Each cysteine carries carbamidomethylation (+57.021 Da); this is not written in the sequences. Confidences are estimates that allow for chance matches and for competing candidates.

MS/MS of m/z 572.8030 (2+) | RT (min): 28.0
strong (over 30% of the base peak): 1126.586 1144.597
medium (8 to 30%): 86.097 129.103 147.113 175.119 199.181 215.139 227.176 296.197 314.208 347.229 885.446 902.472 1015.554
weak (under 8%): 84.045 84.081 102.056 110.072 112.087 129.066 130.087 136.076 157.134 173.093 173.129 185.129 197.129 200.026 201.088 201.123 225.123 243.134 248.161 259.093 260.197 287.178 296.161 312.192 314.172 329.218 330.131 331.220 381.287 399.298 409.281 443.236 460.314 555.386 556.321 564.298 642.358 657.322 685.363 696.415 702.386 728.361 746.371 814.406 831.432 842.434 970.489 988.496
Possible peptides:
* EIAEEIERR 99%
PTMs: none | Elemental formula: C47H81N15O18 | Explained intensity: 55% | Bond coverage: 7 of 8 | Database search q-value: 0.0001 | Stretches of unproven order: I6-E7
Assigned peaks:
- immonium E-H2O, 84.045
- immonium L/I, 86.097
- a1, 102.056
- immonium R-NH3, 112.087
- y1, 175.119
- a2, 215.139
- b2-H2O, 225.123
- b2, 243.134
- y4++, 287.178
- b3-H2O, 296.161
- b3, 314.172
- internal AEE, 330.131
- y2, 331.220
- y3-NH3, 443.236
- y4-NH3, 556.321
- y5-NH3, 685.363
- y5, 702.386
- y6-NH3, 814.406
- y6, 831.432
- y7-NH3, 885.446
- y7, 902.472
- b8, 970.489
- y8, 1015.554
- precursor, 1144.597

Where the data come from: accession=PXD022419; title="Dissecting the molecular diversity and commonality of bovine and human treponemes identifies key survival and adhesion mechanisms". Conditions of this sample: organism: Treponema phagedenis; material: cell pellet. The proteins were cleaved with trypsin. Run on Q Exactive.